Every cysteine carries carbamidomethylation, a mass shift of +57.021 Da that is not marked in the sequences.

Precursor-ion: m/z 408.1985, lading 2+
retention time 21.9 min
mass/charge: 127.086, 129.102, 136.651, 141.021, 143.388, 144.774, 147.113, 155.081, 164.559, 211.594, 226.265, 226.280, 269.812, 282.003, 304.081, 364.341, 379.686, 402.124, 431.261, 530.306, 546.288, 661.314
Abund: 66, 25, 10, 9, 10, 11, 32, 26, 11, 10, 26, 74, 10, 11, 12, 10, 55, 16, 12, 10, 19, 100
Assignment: GPDDNGIK
Confidence: secure
PTMs: none; Formula: C33H54N10O14; Share of listed intensity explained: 62%; Backbone bonds with an ion: 5 of 7; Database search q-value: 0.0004; Protein: Eukaryotic translation initiation factor 3 subunit G (CHLRE_06g269450v5, A0A2K3DN75); Residues: 26-33; Neutral mass: 814.382 Da; Order taken from the database: N5-I7
Ion assignments: 127.09: a2; 129.10: y1-H2O; 147.11: y1; 155.08: b2; 379.69: y7^2+; 402.12: internal DDNG; 431.26: y4; 546.29: y5; 661.31: y6

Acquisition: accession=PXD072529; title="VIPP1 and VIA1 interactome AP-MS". Species in the dataset: Synechocystis sp. PCC 6803 and Chlamydomonas reinhardtii. The sample: extract: co-immunoprecipitation eluate, in-gel trypsin digest. Protease used: trypsin. Method used for fragmentation: HCD.